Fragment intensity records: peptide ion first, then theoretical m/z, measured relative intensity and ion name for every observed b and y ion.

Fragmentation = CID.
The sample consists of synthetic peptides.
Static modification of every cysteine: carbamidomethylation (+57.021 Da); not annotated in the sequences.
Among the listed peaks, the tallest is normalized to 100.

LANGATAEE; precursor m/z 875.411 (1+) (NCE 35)
277.103 2 y2
356.193 5 b4
427.230 25 b5
449.188 14 y4
528.278 12 b6
577.246 13 y6
599.315 37 b7
691.289 42 y7
728.357 100 b8
762.326 6 y8

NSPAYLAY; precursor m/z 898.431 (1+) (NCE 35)
370.172 2 b4
529.266 5 y4
533.235 18 b5
600.303 2 y5
646.320 52 b6
697.356 89 y6
717.357 100 b7
784.388 3 y7

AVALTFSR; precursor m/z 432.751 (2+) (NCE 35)
171.113 28 b2
175.119 1 y1
242.150 16 b3
262.151 5 y2
347.698 6 y6++
355.234 25 b4
397.232 1 y7++
409.219 23 y3
456.282 15 b5
510.267 48 y4
603.350 3 b6
623.351 23 y5
690.382 2 b7
694.388 100 y6

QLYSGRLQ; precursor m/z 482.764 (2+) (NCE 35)
242.150 3 b2
260.160 3 y2
353.188 1 b6++
362.193 11 y6++
405.213 2 b3
416.262 1 y3
473.283 100 y4
560.315 14 y5
723.378 10 y6

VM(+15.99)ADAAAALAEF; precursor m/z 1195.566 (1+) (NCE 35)
433.175 2 b4
504.212 1 b5
575.249 4 b6
621.324 2 y6
646.286 10 b7
692.361 1 y7
717.324 21 b8
763.398 1 y8
830.408 55 b9
901.445 60 b10
949.463 2 y10
1030.487 100 b11

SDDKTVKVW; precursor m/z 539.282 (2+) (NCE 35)
203.066 1 b2
205.097 42 y1
304.166 24 y2
316.692 1 y5++
318.093 1 b3
380.739 2 y6++
387.703 7 b7++
432.261 11 y3
437.237 17 b8++
438.253 9 y7++
446.188 11 b4
531.329 51 y4
547.236 1 b5
632.377 2 y5
646.304 13 b6
760.472 1 y6
774.399 23 b7
873.468 100 b8
875.499 2 y7

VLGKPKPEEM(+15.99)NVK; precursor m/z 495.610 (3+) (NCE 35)
213.160 6 b2
425.263 6 b8++
431.702 5 y7++
489.785 4 b9++
544.276 21 y9++
608.324 2 y10++
620.324 3 b11++
623.424 2 b6
636.834 100 y11++
669.858 4 b12++
693.376 16 y12++
862.398 5 y7
1087.545 1 y9

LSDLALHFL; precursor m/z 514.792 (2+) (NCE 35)
201.123 18 b2
279.170 22 y2
300.679 2 y5++
316.150 20 b3
357.221 5 y6++
375.711 3 b7++
414.734 9 y7++
416.229 38 y3
429.234 24 b4
449.245 100 b8++
458.250 29 y8++
500.271 51 b5
529.313 40 y4
600.350 54 y5
613.356 19 b6
713.434 17 y6
750.414 25 b7
828.461 51 y7
897.483 26 b8
915.493 18 y8

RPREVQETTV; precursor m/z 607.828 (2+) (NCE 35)
219.134 7 y2
254.161 35 b2
320.182 6 y3
383.720 20 b6++
410.262 20 b3
448.241 89 b7++
449.224 2 y4
481.251 11 y8++
498.765 28 b8++
539.305 4 b4
549.289 100 b9++
577.283 39 y5
638.373 4 b5
676.351 2 y6
961.495 44 y8
1058.548 20 y9

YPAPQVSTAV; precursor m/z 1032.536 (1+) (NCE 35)
332.160 2 b3
377.203 3 y4
429.213 2 b4
476.271 8 y5
557.272 16 b5
656.340 60 b6
701.383 100 y7
743.372 13 b7
772.420 20 y8
844.420 16 b8
869.473 15 y9
915.457 65 b9